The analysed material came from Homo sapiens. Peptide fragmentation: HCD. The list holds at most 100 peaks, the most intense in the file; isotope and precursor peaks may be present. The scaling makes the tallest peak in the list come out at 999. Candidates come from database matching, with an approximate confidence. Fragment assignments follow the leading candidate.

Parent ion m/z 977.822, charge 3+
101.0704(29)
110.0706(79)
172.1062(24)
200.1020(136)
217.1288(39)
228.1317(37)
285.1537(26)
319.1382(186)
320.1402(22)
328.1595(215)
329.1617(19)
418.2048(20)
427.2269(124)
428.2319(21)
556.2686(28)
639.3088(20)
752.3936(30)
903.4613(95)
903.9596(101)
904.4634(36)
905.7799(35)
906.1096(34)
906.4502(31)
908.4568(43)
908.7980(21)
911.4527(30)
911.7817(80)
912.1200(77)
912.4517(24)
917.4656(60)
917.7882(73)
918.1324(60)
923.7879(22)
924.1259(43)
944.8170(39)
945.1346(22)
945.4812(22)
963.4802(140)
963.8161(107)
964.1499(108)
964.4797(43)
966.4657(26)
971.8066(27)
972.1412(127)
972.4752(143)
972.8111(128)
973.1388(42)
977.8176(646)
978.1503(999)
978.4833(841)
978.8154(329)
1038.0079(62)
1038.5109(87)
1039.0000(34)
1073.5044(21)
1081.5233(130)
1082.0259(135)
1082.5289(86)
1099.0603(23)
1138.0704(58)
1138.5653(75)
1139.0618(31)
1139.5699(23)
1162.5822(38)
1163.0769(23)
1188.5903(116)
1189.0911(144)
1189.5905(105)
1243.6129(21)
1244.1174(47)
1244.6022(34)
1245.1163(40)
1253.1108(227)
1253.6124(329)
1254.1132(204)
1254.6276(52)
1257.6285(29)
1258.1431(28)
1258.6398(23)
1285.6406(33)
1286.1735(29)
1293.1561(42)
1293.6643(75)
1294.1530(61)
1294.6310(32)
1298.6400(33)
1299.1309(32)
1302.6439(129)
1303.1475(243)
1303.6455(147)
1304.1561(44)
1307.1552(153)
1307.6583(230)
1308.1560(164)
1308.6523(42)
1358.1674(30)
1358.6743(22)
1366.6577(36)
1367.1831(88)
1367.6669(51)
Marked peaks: 319.14 -> y(2), 418.20 -> y(3), 903.46 -> y(15)^2+, 1038.01 -> y(18)^2+, 1081.52 -> y(19)^2+, 1138.07 -> y(20)^2+, 1188.59 -> y(21)^2+, 1253.11 -> y(22)^2+, 1302.64 -> y(23)^2+, 911.45 -> y(24)^3+, 200.10 -> b(2), 328.16 -> b(3), 427.23 -> b(4), 556.27 -> b(5), 1257.63 -> b(23)^2+, 1307.16 -> b(24)^2+, 1244.60 -> y(22)-NH3^2+, 1358.17 -> y(24)-NH3^2+, 639.31 -> b(6)-H2O, 752.39 -> b(7)-H2O, 1298.64 -> b(24)-NH3^2+, 1367.18 -> b(25)-NH3^2+, 172.11 -> a(2), 971.81 -> precursor-H2O^3+, 972.14 -> precursor-NH3^3+, 977.82 -> precursor^3+, 228.13 -> int(VQ), 101.07 -> imm Q, 110.07 -> imm H, 320.14 -> y(2) isotope, 329.16 -> b(3) isotope, 428.23 -> b(4) isotope, 903.96 -> y(15)^2+ isotope, 904.46 -> y(15)^2+ 2nd isotope, 911.78 -> y(24)^3+ isotope, 912.12 -> y(24)^3+ 2nd isotope, 912.45 -> y(24)^3+ 3rd isotope, 972.48 -> precursor-NH3^3+ isotope, 972.81 -> precursor-NH3^3+ 2nd isotope, 973.14 -> precursor-NH3^3+ 3rd isotope, 978.15 -> precursor^3+ isotope, 978.48 -> precursor^3+ 2nd isotope, 978.82 -> precursor^3+ 3rd isotope, 1038.51 -> y(18)^2+ isotope, 1082.03 -> y(19)^2+ isotope, 1082.53 -> y(19)^2+ 2nd isotope, 1138.57 -> y(20)^2+ isotope, 1139.06 -> y(20)^2+ 2nd isotope, 1139.57 -> y(20)^2+ 3rd isotope, 1189.09 -> y(21)^2+ isotope, 1189.59 -> y(21)^2+ 2nd isotope, 1253.61 -> y(22)^2+ isotope, 1254.11 -> y(22)^2+ 2nd isotope, 1299.13 -> b(24)-NH3^2+ isotope, 1303.15 -> y(23)^2+ isotope, 1303.65 -> y(23)^2+ 2nd isotope, 1304.16 -> y(23)^2+ 3rd isotope, 1307.66 -> b(24)^2+ isotope, 1308.16 -> b(24)^2+ 2nd isotope, 1308.65 -> b(24)^2+ 3rd isotope, 1358.67 -> y(24)-NH3^2+ isotope
ID: [Carbamyl]-GVQVETISPGDGRTFPKRGQTC[Carbamidomethyl]VVHY (90%)
Chemical formula: C126H199N39O40S; Calculated mass: 2930.4457 Da; Share of listed intensity explained: 82%; Cleavages seen: 10 of 25; Taxon: Homo sapiens